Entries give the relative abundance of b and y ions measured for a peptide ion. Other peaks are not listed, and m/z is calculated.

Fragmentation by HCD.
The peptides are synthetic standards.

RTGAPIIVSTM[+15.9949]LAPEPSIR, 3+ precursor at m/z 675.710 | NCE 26
1327.740 [0.040][b(13)]  1256.703 [0.010][b(12)]  1217.620 [0.040][y(11)]  1143.619 [0.070][b(11)]  1130.587 [0.020][y(10)]
1029.540 [0.070][y(9)]  996.584 [0.050][b(10)]  895.536 [0.080][b(9)]  882.504 [0.150][y(8)]  808.504 [0.220][b(8)]
769.420 [0.280][y(7)]  709.436 [0.230][b(7)]  698.383 [1.000][y(6)]  664.374 [0.120][b(13) 2+]  628.855 [0.100][b(12) 2+]
601.330 [0.030][y(5)]  596.352 [0.100][b(6)]  572.313 [0.100][b(11) 2+]  565.797 [0.010][y(10) 2+]  498.795 [0.020][b(10) 2+]
472.288 [0.160][y(4)]  404.756 [0.090][b(8) 2+]  386.215 [0.010][b(4)]  385.214 [0.030][y(7) 2+]  355.221 [0.050][b(7) 2+]
349.695 [0.130][y(6) 2+]  175.119 [0.020][y(1)]

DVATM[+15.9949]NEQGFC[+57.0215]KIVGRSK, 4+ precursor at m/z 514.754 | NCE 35
835.411 [0.157][y(14) 2+]  787.515 [0.056][y(7)]  761.893 [0.382][y(13) 2+]  704.872 [0.124][y(12) 2+]  659.420 [0.315][y(6)]
640.351 [0.281][y(11) 2+]  590.959 [0.169][y(15) 3+]  576.321 [0.461][y(10) 2+]  547.811 [0.101][y(9) 2+]  546.336 [0.494][y(5)]
474.276 [0.169][y(8) 2+]  447.267 [0.427][y(4)]  394.261 [0.045][y(7) 2+]  387.187 [0.135][b(4)]  330.214 [0.056][y(6) 2+]
286.140 [0.124][b(3)]  234.145 [0.056][y(2)]  215.103 [0.719][b(2)]  147.113 [1.000][y(1)]

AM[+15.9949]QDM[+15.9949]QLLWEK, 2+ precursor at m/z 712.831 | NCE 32
1206.582 [0.270][y(9)]  1078.524 [0.200][y(8)]  963.497 [0.140][y(7)]  850.343 [0.080][b(7)]  816.461 [0.120][y(6)]
737.259 [0.060][b(6)]  688.403 [0.180][y(5)]  677.312 [0.050][y(10) 2+]  603.795 [0.030][y(9) 2+]  575.319 [0.550][y(4)]
462.235 [1.000][y(3)]  462.165 [0.080][b(4)]  347.138 [0.090][b(3)]  276.155 [0.510][y(2)]  219.080 [0.430][b(2)]
147.113 [0.320][y(1)]

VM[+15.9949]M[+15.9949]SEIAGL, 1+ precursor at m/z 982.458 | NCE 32
794.342 [0.050][b(7)]  723.305 [0.170][b(6)]  610.221 [0.680][b(5)]  481.179 [0.390][b(4)]  394.146 [0.740][b(3)]
260.160 [0.050][y(3)]  247.111 [1.000][b(2)]  132.102 [0.020][y(1)]

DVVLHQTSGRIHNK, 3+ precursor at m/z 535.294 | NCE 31
1040.560 [0.200][y(9)]  912.501 [0.210][y(8)]  811.453 [0.070][y(7)]  729.384 [0.060][b(13) 2+]  724.421 [0.030][y(6)]
695.389 [0.730][y(12) 2+]  692.373 [0.010][b(6)]  672.363 [0.080][b(12) 2+]  645.855 [0.700][y(11) 2+]  603.833 [0.010][b(11) 2+]
589.313 [1.000][y(10) 2+]  564.314 [0.040][b(5)]  547.291 [0.020][b(10) 2+]  520.783 [0.190][y(9) 2+]  456.754 [0.060][y(8) 2+]
427.255 [0.010][b(4)]  398.215 [0.030][y(3)]  314.171 [0.330][b(3)]  261.156 [0.130][y(2)]  215.103 [0.590][b(2)]
147.113 [0.060][y(1)]

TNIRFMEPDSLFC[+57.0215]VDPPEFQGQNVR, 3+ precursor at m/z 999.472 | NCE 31
1825.825 [0.090][b(15)]  1611.729 [0.030][b(13)]  1545.711 [0.030][y(13)]  1451.699 [0.100][b(12)]  1385.681 [0.040][y(12)]
1304.630 [0.160][b(11)]  1286.612 [0.140][y(11)]  1191.546 [0.100][b(10)]  1171.585 [1.000][y(10)]  1104.514 [0.120][b(9)]
1074.533 [0.290][y(9)]  977.480 [0.080][y(8)]  892.435 [0.360][b(7)]  848.437 [0.160][y(7)]  763.392 [0.070][b(6)]
726.353 [0.020][b(12) 2+]  701.369 [0.090][y(6)]  652.819 [0.040][b(11) 2+]  643.810 [0.050][y(11) 2+]  596.277 [0.090][b(10) 2+]
586.296 [0.800][y(10) 2+]  573.310 [0.120][y(5)]  552.761 [0.020][b(9) 2+]  537.770 [0.150][y(9) 2+]  516.289 [0.010][y(4)]
485.283 [0.030][b(4)]  388.230 [0.030][y(3)]  274.187 [0.020][y(2)]  216.098 [0.040][b(2)]  175.119 [0.080][y(1)]

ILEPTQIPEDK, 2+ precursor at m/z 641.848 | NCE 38
1056.521 [0.040][y(9)]  927.478 [0.190][y(8)]  830.425 [0.080][y(7)]  729.378 [0.040][y(6)]  601.319 [0.120][y(5)]
488.235 [1.000][y(4)]  464.243 [0.050][y(8) 2+]  391.182 [0.040][y(3)]  356.218 [0.020][b(3)]  262.140 [0.240][y(2)]
227.175 [0.370][b(2)]  147.113 [0.040][y(1)]

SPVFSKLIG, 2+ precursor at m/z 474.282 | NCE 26
860.524 [0.030][y(8)]  763.471 [0.530][y(7)]  759.440 [0.620][b(7)]  664.403 [0.970][y(6)]  646.356 [0.160][b(6)]
518.261 [0.030][b(5)]  517.334 [0.450][y(5)]  436.766 [0.150][b(8) 2+]  430.766 [1.000][y(8) 2+]  430.302 [0.100][y(4)]
382.239 [0.080][y(7) 2+]  380.224 [0.100][b(7) 2+]  302.207 [0.020][y(3)]  284.160 [0.460][b(3)]  189.123 [0.210][y(2)]
185.092 [0.630][b(2)]

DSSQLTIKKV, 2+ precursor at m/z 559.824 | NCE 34
1001.563 [0.030][b(9)]  916.583 [0.140][y(8)]  829.551 [0.090][y(7)]  745.373 [0.020][b(7)]  701.492 [0.340][y(6)]
632.289 [0.060][b(6)]  588.408 [0.440][y(5)]  531.241 [0.120][b(5)]  502.311 [0.260][y(9) 2+]  501.285 [0.050][b(9) 2+]
487.360 [0.180][y(4)]  458.795 [0.370][y(8) 2+]  418.157 [0.250][b(4)]  415.279 [0.090][y(7) 2+]  374.276 [0.660][y(3)]
351.250 [0.010][y(6) 2+]  294.708 [0.010][y(5) 2+]  290.098 [0.050][b(3)]  246.181 [1.000][y(2)]  203.066 [0.680][b(2)]
118.086 [0.120][y(1)]

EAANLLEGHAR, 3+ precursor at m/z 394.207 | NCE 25
795.447 [0.050][y(7)]  682.363 [0.420][y(6)]  569.279 [1.000][y(5)]  526.286 [0.050][y(10) 2+]  499.251 [0.030][b(5)]
490.767 [0.340][y(9) 2+]  455.249 [0.430][y(8) 2+]  440.236 [0.540][y(4)]  398.227 [0.600][y(7) 2+]  386.167 [0.010][b(4)]
383.215 [0.070][y(3)]  341.685 [0.780][y(6) 2+]  285.143 [0.340][y(5) 2+]  246.156 [0.090][y(2)]  220.622 [0.130][y(4) 2+]
201.087 [0.060][b(2)]  192.111 [0.040][y(3) 2+]  175.119 [0.060][y(1)]

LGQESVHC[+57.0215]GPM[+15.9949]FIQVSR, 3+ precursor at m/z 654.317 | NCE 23
1210.571 [0.030][y(10)]  993.519 [0.030][y(8)]  968.425 [0.070][b(9)]  924.430 [1.000][y(16) 2+]  911.404 [0.020][b(8)]
895.919 [0.240][y(15) 2+]  850.400 [0.020][b(15) 2+]  831.890 [0.840][y(14) 2+]  767.369 [0.690][y(13) 2+]  751.373 [0.050][b(7)]
749.430 [0.130][y(6)]  736.837 [0.060][b(13) 2+]  723.853 [0.210][y(12) 2+]  680.295 [0.210][b(12) 2+]  674.318 [0.300][y(11) 2+]
606.760 [0.190][b(11) 2+]  605.789 [0.140][y(10) 2+]  602.362 [0.130][y(5)]  533.243 [0.010][b(10) 2+]  525.774 [0.060][y(9) 2+]
497.263 [0.190][y(8) 2+]  489.278 [0.270][y(4)]  428.214 [0.110][b(4)]  375.219 [0.020][y(6) 2+]  361.219 [0.070][y(3)]
299.171 [0.170][b(3)]  262.151 [0.050][y(2)]  175.119 [0.020][y(1)]  171.113 [0.080][b(2)]

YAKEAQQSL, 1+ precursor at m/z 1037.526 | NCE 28
906.432 [0.580][b(8)]  819.400 [1.000][b(7)]  803.426 [0.730][y(7)]  691.341 [0.880][b(6)]  675.331 [0.100][y(6)]
563.282 [0.670][b(5)]  546.288 [0.130][y(5)]  492.245 [0.560][b(4)]  475.251 [0.180][y(4)]  363.203 [0.140][b(3)]
347.193 [0.110][y(3)]

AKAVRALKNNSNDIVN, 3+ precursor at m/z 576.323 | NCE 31
1382.750 [0.010][b(13)]  1066.648 [0.020][b(10)]  838.562 [0.030][b(8)]  797.955 [0.580][b(15) 2+]  764.416 [0.060][y(14) 2+]
748.421 [0.930][b(14) 2+]  710.467 [0.100][b(7)]  691.879 [0.870][b(13) 2+]  634.365 [0.050][b(12) 2+]  597.383 [0.020][b(6)]
577.344 [0.020][b(11) 2+]  533.828 [0.020][b(10) 2+]  526.346 [0.030][b(5)]  476.806 [0.010][b(9) 2+]  370.245 [0.010][b(4)]
271.176 [0.020][b(3)]  232.129 [0.260][y(2)]  200.139 [0.070][b(2)]  133.061 [1.000][y(1)]